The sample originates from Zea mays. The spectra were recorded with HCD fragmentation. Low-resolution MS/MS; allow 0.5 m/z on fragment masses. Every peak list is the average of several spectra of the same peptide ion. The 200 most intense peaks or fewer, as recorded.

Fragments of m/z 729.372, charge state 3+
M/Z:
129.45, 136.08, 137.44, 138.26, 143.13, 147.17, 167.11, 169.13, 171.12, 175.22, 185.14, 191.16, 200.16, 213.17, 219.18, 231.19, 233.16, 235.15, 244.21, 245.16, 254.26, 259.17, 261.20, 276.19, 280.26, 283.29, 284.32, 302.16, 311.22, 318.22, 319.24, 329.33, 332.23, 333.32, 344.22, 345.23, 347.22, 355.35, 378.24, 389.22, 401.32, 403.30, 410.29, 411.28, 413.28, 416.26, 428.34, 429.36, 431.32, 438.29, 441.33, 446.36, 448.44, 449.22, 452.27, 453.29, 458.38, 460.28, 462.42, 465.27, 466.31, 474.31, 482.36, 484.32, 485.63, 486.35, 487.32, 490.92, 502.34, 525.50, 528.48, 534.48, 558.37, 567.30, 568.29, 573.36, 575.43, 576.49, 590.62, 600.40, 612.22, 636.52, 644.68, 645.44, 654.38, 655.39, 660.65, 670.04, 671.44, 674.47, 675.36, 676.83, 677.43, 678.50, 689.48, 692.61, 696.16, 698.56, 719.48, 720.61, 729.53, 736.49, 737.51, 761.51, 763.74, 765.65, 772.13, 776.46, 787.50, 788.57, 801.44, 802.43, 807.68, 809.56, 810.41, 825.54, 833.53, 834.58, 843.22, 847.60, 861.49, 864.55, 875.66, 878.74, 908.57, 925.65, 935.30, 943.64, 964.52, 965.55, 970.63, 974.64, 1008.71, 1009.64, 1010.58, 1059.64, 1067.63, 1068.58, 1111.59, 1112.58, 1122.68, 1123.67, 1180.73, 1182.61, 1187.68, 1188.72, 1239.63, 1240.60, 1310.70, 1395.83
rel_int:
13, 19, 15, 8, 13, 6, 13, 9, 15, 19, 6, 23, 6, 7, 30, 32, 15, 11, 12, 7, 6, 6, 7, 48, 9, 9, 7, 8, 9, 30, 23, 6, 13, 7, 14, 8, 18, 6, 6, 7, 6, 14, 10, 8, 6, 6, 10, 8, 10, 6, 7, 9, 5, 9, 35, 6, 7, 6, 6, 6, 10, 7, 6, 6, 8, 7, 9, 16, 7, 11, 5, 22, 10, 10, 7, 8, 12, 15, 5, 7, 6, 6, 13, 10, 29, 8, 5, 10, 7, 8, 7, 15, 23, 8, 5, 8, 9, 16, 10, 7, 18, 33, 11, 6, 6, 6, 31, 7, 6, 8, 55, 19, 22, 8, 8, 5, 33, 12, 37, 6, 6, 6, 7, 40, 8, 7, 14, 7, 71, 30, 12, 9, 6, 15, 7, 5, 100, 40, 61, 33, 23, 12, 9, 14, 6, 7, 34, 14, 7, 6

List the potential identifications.
1. VAM(ox)IAAAFGGTLPHGVTGTNER (0.99)

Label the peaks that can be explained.
  175.22 y(1) +R
  576.49 y(5)
  677.43 y(6) +T
  776.46 y(7) +V
  833.53 y(8) +G
  970.63 y(9) +H
  1067.63 y(10) +P
  534.48 y(10)²⁺
  1180.73 y(11) +L
  670.04 y(13)²⁺ +GT
  1395.83 y(14) +G
  698.56 y(14)²⁺
  466.31 y(14)³⁺
  772.13 y(15)²⁺ +F
  807.68 y(16)²⁺ +A
  843.22 y(17)²⁺ +A
  878.74 y(18)²⁺ +A
  935.30 y(19)²⁺ +I
  1008.71 y(20)²⁺ +M(ox)
  171.12 b(2) +VA
  318.22 b(3) +M(ox)
  431.32 b(4) +I
  573.36 b(6) +AA
  558.37 y(5)-H2O
  413.28 b(4)-H2O
  484.32 b(5)-H2O
  143.13 a(2)
  678.50 y(6)+i
  1068.58 y(10)+i

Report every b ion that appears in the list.
b2, b3, b4 and b6.

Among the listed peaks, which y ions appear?
y1, y5, y6, y7, y8, y9, y10, y11, y13, y14, y15, y16, y17, y18, y19 and y20.

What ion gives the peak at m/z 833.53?
m/z 833.53 represents y(8), namely the last 8 residues (GVTGTNER), charge 1+.